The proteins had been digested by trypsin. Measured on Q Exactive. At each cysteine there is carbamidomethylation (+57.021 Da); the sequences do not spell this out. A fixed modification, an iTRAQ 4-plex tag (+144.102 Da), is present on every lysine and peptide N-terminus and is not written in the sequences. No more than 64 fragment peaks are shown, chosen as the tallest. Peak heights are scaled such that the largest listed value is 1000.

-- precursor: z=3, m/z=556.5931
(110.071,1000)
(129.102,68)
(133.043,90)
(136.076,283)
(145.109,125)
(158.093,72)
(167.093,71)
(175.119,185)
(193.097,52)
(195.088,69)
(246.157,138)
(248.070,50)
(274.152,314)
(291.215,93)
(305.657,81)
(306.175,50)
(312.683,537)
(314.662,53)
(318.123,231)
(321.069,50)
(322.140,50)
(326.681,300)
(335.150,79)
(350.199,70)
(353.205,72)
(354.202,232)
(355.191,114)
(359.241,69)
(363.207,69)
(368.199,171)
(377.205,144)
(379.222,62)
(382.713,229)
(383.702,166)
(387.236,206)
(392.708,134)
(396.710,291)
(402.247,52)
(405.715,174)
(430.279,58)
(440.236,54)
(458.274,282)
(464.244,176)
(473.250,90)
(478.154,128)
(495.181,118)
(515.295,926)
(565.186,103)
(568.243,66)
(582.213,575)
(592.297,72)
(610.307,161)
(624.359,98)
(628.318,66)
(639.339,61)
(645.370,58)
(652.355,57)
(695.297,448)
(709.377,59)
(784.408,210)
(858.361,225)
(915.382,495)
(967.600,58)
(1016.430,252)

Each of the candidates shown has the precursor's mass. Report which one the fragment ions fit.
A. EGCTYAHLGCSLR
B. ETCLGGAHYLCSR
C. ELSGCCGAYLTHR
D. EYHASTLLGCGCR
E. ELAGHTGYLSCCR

Pick E, ELAGHTGYLSCCR.

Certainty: secure
Peak annotations:
y1	175.12
y2	335.15
y3	495.18
y4	582.21
y5	695.30
y6	858.36
y7	915.38
y8	1016.43
b1	274.15
b2	387.24
b3	458.27
b4	515.30
b5	652.36
b5++	326.68
b6++	377.21
b7++	405.72
y1-NH3	158.09
y2-NH3	318.12
y3-NH3	478.15
y4-NH3	565.19
y9-H2O++	568.24
b6-H2O++	368.20
b7-H2O++	396.71
a1	246.16
a2	359.24
a3	430.28
a5	624.36
GH-CO internal	167.09
GH internal	195.09
SC internal	248.07
CC internal	321.07
TGY internal	322.14
imm. H	110.07
imm. C(cam)	133.04
imm. Y	136.08
intact tag	145.11